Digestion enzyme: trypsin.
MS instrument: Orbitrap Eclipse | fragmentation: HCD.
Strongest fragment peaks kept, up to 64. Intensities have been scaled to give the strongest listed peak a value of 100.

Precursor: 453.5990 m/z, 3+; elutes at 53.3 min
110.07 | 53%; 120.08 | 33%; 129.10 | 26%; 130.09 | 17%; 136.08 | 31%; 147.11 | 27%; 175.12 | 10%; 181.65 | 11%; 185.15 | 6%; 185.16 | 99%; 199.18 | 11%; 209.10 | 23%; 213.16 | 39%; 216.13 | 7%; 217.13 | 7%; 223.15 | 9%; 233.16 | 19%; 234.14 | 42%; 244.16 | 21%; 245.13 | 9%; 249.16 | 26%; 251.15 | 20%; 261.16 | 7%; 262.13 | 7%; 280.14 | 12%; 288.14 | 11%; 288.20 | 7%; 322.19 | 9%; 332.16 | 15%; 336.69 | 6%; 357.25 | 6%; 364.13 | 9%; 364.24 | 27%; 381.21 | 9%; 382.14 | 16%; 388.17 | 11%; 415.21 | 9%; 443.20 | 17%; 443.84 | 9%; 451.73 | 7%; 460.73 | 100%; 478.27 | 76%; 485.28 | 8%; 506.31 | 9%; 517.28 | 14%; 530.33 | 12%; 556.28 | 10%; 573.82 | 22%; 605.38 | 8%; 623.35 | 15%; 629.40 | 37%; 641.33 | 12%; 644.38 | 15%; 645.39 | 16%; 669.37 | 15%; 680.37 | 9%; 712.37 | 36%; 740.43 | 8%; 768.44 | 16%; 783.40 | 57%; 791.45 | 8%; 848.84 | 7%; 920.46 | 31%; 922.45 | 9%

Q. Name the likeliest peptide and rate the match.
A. IVLLHAAYPFSK
Estimated probability: 99%
Runners-up: nothing close

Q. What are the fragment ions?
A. 147.11 [y1+] | 234.14 [y2+] | 381.21 [y3+] | 478.27 [y4+] | 641.33 [y5+] | 712.37 [y6+] | 783.40 [y7+] | 920.46 [y8+] | 460.73 [y8++] | 517.28 [y9++] | 573.82 [y10++] | 623.35 [y11++] | 213.16 [b2+] | 129.10 [y1-H2O+] | 130.09 [y1-NH3+] | 216.13 [y2-H2O+] | 451.73 [y8-H2O++] | 185.16 [a2+] | 209.10 [internal HA] | 217.13 [internal PF-CO] | 223.15 [internal LH-CO] | 245.13 [internal PF] | 251.15 [internal LH] | 280.14 [internal HAA] | 322.19 [internal LHA] | 332.16 [internal AYP] | 364.24 [internal LLH] | 443.20 [internal HAAY] | 110.07 [imm. H] | 120.08 [imm. F] | 136.08 [imm. Y]

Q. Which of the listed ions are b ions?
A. b2.

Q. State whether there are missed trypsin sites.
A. None were missed.